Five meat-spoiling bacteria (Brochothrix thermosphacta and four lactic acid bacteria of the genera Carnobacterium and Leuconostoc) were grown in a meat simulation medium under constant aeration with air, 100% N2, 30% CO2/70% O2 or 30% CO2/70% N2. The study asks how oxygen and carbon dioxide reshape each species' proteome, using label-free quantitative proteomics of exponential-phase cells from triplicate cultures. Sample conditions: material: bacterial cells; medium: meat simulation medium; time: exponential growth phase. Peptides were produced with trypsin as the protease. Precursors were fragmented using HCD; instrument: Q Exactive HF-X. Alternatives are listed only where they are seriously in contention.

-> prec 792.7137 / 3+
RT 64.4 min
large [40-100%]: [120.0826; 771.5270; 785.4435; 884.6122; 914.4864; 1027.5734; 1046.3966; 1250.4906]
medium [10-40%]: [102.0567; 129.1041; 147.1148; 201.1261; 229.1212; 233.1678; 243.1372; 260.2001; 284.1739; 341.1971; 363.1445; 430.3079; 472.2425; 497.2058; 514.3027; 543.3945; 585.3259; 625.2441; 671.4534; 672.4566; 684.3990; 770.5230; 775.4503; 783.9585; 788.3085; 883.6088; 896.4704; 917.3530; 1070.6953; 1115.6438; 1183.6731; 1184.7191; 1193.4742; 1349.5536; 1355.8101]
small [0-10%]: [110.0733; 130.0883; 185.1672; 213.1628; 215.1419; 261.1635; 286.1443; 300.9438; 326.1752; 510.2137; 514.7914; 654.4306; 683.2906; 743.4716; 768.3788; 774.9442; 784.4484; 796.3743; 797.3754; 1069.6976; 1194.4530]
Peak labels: y1+ +K (147.1148), y2+ +H (284.1739), y3+ +G (341.1971), y4+ +M (472.2425), y5+ +I (585.3259), y6+ +V (684.3990), y7+ +T (785.4435), y8+ +E (914.4864), y9+ +L (1027.5734), y11+ +GV (1183.6731), b3+ +(-17.03)-QNH (363.1445), b4+ +F (510.2137), b5+ +D (625.2441), b6+ +Y (788.3085), b7+ +E (917.3530), b8+ +E (1046.3966), b9+ +F (1193.4742), b10+ +G (1250.4906), b11+ +V (1349.5536), y1-H2O+ (129.1041), y1-NH3+ (130.0883), y8-H2O+ (896.4704), internal VL-CO (185.1672), internal TV (201.1261), internal VL (213.1628), internal LE-CO (215.1419), internal LE (243.1372), E immonium (102.0567), H immonium (110.0733), F immonium (120.0826)
Ranking: {"(-17.03)-QNHFDYEEFGVLETVIMGHK": 0.99}
Mods: cyclisation to pyroglutamate on the N-terminus | Chemical formula: C108H154N26O33S | Calculated monoisotopic mass: 2375.0892 Da | Bonds covered: 17 of 19 | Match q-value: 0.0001 | Protein's organism: Carnobacterium maltaromaticum | Neutral mass: 2375.119 Da
Another precursor seems to contribute: VEGNNWLVQLGILK (2+, m/z 791.96): b2+ (229.1212), y2+ (260.2001), b3+ (286.1443), y4+ (430.3079), y5+ (543.3945), y6+ (671.4534), y7+ (770.5230), y8+ (883.6088)